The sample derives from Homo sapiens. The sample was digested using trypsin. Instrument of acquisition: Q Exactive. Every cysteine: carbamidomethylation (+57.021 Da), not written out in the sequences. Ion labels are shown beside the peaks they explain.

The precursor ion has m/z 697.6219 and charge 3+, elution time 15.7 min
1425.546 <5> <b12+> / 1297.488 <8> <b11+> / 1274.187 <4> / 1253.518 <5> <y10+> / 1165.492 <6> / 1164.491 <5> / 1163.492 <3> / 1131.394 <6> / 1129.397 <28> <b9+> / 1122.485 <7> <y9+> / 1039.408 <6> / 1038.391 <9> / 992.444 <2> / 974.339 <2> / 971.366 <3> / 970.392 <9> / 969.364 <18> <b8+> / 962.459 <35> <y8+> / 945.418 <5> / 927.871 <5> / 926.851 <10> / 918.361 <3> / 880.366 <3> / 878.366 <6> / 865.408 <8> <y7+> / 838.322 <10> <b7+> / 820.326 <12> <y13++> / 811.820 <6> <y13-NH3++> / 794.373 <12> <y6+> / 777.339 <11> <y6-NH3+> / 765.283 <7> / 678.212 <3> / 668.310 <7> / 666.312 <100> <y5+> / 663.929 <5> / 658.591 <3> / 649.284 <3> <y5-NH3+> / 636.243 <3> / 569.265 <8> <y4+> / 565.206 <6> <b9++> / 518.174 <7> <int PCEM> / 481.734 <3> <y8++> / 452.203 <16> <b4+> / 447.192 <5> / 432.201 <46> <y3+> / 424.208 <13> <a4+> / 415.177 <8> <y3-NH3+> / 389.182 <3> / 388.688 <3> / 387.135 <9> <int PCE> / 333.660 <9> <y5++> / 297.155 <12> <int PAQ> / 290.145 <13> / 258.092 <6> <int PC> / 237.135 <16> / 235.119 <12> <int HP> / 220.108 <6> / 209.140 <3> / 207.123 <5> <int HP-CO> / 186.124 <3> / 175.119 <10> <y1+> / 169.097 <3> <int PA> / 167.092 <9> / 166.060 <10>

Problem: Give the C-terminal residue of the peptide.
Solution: Arginine, R.

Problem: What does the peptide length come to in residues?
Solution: Number of residues: 17.

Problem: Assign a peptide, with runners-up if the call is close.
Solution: AWGHPCEMCPAQPHPCR
Match confidence: confident, 99%
Probably co-isolated: VHTECCHGDLLECADDR, charge 3, m/z 696.28; its peaks: b2+ at 237.135, y2+ at 290.145, y5+ at 636.243, y6+ at 765.283, y7+ at 878.366, y10+ at 1163.492